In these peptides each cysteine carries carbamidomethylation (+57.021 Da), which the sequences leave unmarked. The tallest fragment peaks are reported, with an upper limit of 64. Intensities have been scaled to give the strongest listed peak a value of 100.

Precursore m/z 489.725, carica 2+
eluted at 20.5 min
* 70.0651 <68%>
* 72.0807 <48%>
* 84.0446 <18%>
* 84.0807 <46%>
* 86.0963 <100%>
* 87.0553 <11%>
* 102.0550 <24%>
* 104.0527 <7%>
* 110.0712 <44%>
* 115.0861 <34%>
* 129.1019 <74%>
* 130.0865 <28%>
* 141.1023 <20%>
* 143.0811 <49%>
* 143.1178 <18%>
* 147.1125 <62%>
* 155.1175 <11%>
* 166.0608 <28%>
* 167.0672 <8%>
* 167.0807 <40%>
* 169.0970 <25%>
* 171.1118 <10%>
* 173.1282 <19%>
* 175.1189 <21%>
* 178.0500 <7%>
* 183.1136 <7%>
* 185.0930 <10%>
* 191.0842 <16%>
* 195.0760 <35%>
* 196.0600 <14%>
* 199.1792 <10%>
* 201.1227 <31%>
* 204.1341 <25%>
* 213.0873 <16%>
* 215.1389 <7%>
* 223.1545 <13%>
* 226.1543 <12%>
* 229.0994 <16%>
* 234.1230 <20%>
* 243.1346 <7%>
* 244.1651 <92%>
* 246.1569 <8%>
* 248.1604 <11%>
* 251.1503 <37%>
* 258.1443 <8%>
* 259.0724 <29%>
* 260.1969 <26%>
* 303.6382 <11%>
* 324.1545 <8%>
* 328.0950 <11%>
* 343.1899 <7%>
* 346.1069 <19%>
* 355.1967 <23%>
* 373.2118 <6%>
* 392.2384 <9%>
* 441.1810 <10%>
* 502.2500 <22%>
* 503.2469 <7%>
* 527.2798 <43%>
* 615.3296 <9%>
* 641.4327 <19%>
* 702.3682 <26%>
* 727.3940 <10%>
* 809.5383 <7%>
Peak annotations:
m/z 147.1125: y1 +K
m/z 244.1651: y2 +P
m/z 373.2118: y3 +E
m/z 502.2500: y4 +E
m/z 615.3296: y5 +L
m/z 702.3682: y6 +S
m/z 129.1019: y1-H2O
m/z 130.0865: y1-NH3
m/z 226.1543: y2-H2O
m/z 355.1967: y3-H2O
m/z 213.0873: b2-CH4SO
m/z 259.0724: b2-H2O
m/z 346.1069: b3-H2O
m/z 102.0550: a1
m/z 70.0651: imm. P
m/z 84.0446: imm. E-H2O
m/z 84.0807: imm. K-NH3
m/z 86.0963: imm. L/I
m/z 104.0527: imm. M
Proposed peptides: {"EM(ox)SLEEPK": "99%"}
Modifications: oxidation on M2; Chemical formula: C40H67N9O17S; Monoisotopic mass: 977.4376 Da; Explained intensity: 45%; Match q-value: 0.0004; From protein: Pre-mRNA-splicing factor SLU7 (SLU7, O95391); Order not fixed by the main ion series: E1-M2

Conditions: The study covers Caenorhabditis elegans and Homo sapiens. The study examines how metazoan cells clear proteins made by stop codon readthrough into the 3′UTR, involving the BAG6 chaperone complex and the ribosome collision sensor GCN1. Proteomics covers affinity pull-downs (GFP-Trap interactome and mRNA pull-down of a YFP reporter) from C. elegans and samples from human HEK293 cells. Protein cleavage by trypsin. These are HCD spectra acquired on Q Exactive HF.